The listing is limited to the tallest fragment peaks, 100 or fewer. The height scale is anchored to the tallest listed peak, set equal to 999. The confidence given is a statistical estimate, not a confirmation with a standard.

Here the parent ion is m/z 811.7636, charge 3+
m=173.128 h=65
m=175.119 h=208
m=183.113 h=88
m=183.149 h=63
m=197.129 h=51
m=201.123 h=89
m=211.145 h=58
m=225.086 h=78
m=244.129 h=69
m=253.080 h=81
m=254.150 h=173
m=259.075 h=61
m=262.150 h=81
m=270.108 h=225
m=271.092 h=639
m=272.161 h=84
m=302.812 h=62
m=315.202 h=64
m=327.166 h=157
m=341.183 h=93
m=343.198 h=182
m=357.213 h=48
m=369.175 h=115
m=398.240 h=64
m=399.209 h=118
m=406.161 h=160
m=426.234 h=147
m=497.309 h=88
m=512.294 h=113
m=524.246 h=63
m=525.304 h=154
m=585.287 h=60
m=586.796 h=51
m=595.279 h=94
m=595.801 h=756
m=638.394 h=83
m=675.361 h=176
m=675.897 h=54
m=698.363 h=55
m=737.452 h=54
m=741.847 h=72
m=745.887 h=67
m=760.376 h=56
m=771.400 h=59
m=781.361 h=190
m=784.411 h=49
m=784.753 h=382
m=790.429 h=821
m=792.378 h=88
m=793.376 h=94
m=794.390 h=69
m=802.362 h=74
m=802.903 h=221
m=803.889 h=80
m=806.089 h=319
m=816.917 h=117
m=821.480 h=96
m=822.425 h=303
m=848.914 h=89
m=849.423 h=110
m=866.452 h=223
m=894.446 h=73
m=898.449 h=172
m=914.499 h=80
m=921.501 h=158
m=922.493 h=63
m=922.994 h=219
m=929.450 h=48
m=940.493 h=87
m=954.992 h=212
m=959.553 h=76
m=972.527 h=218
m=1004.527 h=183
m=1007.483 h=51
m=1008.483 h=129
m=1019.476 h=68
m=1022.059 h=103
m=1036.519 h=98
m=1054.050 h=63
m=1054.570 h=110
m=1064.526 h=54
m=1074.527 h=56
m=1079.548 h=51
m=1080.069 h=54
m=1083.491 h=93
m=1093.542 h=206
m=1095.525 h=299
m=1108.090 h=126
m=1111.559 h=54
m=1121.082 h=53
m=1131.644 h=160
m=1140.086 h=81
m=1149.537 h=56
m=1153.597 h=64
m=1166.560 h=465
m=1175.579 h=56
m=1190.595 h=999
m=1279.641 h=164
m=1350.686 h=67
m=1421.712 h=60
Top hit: (+26.02)-KGDVVIVLTGWRPGSGFTNTM(+15.99)R
Est. probability: 20%
Lower-ranked matches: (+26.02)-KGDVVIVLTGWRP(+15.99)GSGFTNTMR, probability 15%
Interpreted peaks for the leading candidate: 790.429 [p-CH4SO+++], 806.089 [p-NH3+++], 866.452 [y16-CH4SO++], 922.994 [y17-CH4SO++], 972.527 [y18-CH4SO++], 954.992 [y17++], 175.119 [y1], 1004.527 [y18++], 254.150 [b5-H2O++], 898.449 [y16++], 327.166 [b3], 525.304 [b5], 426.234 [b4], 1108.090 [y21-CH4SO++], 816.917 [y15-CH4SO++], 849.423 [y15++ isotope], 1022.059 [y19-CH4SO++], 1083.491 [y10], 848.914 [y15++], 792.378 [y14++], 497.309 [a5], 940.493 [b18-NH3++], 638.394 [b6], 1140.086 [y21++], 741.847 [y13++], 398.240 [a4], 1054.050 [y19++], 760.376 [y14-CH4SO++], 1111.559 [y20++], 675.897 [b12++], 737.452 [b7], 1121.082 [b21-H2O++]

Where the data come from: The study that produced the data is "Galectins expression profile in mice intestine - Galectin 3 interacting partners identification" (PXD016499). Sample source (organism): Mus musculus. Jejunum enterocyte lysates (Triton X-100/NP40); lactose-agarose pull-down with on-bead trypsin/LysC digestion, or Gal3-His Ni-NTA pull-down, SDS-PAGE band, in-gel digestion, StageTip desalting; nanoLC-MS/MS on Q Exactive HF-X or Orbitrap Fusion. Conditions of this sample: strain: C57BL/6; material: jejunum enterocytes. The peptides result from digestion with trypsin. Fragmentation used: HCD.